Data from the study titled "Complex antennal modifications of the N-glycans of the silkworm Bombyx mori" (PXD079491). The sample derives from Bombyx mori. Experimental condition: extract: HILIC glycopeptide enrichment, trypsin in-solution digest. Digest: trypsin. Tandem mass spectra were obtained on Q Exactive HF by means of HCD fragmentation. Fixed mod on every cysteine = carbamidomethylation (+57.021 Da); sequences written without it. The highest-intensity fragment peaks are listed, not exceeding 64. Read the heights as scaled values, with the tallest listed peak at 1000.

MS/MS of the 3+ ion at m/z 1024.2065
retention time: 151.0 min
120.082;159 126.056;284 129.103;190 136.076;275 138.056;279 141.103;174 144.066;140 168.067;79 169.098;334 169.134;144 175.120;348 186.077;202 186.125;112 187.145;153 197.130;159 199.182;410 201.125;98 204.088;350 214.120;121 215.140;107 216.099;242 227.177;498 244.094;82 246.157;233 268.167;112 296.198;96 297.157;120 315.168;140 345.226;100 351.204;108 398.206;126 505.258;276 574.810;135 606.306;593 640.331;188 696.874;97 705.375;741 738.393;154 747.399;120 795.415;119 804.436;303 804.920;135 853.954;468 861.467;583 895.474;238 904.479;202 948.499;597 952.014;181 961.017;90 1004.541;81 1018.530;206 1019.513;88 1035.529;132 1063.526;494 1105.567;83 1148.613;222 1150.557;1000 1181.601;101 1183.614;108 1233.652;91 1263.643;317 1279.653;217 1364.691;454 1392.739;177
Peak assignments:
175.120,y1
246.157,y2
345.226,y3
505.258,y4
606.306,y5
705.375,y6
861.467,y8
948.499,y9
1063.526,y10
1150.557,y11
1263.643,y12
1364.691,y13
1018.530,y19++
227.177,b2
1035.529,b10
1148.613,b11
574.810,b11++
1279.653,b12
640.331,b12++
1392.739,b13
696.874,b13++
747.399,b14++
853.954,b16++
904.479,b17++
961.017,b18++
1004.541,b19++
1105.567,b21++
1183.614,b23++
738.393,b14-H2O++
795.415,b15-H2O++
895.474,b17-H2O++
952.014,b18-H2O++
199.182,a2
186.125,int(VN-CO)
187.145,int(IT-CO)
197.130,int(IT-H2O)
201.125,int(VT)
214.120,int(VN)
215.140,int(IT)
216.099,int(TN)
244.094,int(NE)
297.157,int(TNV-H2O)
315.168,int(TNV)
Likeliest peptide: ILVNESGNHALMITNVTLSDSGVVTCVAR
Certainty: 0.99
Competing matches: nothing close
PTMs: only the fixed ones; Formula: C129H220N38O44S2; Intensity explained: 75%; Bonds covered: 18 of 28; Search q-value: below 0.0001; Protein: KETTIN (Bmkettin, Q8T103); Protein positions: 440-468; Organism: Bombyx mori; Precursor neutral mass: 3069.598 Da; Order not fixed by the main ion series: V3-A10, N15-V16, G22-V23